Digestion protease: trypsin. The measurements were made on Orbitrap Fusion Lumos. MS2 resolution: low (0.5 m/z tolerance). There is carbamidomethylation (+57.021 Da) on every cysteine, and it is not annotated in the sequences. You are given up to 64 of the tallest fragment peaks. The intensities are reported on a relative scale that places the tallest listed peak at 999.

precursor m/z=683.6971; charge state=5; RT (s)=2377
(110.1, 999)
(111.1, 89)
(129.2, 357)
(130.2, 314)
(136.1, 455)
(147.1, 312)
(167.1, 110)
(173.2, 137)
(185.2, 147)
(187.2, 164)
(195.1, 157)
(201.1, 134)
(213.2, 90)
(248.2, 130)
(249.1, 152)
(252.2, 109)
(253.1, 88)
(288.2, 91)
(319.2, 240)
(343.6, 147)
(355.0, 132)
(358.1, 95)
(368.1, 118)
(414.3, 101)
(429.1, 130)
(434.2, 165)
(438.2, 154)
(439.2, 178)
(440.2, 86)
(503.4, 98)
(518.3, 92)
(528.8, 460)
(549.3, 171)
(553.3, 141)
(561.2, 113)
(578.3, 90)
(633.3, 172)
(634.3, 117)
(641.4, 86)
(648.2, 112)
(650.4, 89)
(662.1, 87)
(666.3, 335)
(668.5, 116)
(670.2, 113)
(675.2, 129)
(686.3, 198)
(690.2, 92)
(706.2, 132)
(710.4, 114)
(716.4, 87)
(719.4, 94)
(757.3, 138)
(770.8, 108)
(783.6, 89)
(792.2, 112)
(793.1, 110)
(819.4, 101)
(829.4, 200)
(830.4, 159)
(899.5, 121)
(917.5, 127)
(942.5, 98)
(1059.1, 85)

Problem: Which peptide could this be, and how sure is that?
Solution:
* LTNHSLYLYGHCAEGDCREDEHAHDDATK: 99%

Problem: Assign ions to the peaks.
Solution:
147.1  y1
248.2  y2
319.2  y3
434.2  y4
549.3  y5
686.3  y6
757.3  y7
553.3  b5
666.3  b6
829.4  b7
942.5  b8
650.4  b11^2
129.2  y1-H2O
187.2  a2
438.2  a4
110.1  H immonium
136.1  Y immonium

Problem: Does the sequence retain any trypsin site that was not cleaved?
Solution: 1 (after R18).